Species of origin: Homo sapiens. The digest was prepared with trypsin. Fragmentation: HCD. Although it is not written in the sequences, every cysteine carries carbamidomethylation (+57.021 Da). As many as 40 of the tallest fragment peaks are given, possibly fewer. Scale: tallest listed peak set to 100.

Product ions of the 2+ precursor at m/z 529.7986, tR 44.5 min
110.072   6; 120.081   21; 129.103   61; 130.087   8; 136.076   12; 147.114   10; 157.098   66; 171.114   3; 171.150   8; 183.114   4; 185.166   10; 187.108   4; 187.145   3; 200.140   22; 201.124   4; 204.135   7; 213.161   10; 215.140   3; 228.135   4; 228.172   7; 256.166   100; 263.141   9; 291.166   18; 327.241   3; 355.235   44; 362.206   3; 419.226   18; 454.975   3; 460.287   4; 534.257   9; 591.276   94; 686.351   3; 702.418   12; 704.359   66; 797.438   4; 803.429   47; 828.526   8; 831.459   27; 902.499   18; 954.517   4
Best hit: [+43.0058]-IVVLGDGASGK - 99%
Formula: C45H79N13O16
Theoretical neutral mass: 1057.5768 Da
Precursor mass error: +5.5 ppm
Observed mass: 1057.583 Da
Order not shown by the fragments: none
Labelled peaks: 129.10 = a(1)+ | 130.09 = y(1)-NH3+ | 147.11 = y(1)+ | 157.10 = b(1)+ | 171.11 = internal LG | 185.17 = internal VL-CO | 187.11 = y(2)-NH3+ | 204.14 = y(2)+ | 213.16 = internal VL | 228.17 = a(2)+ | 256.17 = b(2)+ | 291.17 = y(3)+ | 327.24 = a(3)+ | 355.24 = b(3)+ | 362.21 = y(4)+ | 419.23 = y(5)+ | 534.26 = y(6)+ | 591.28 = y(7)+ | 686.35 = y(8)-H2O+ | 704.36 = y(8)+ | 803.43 = y(9)+ | 902.50 = y(10)+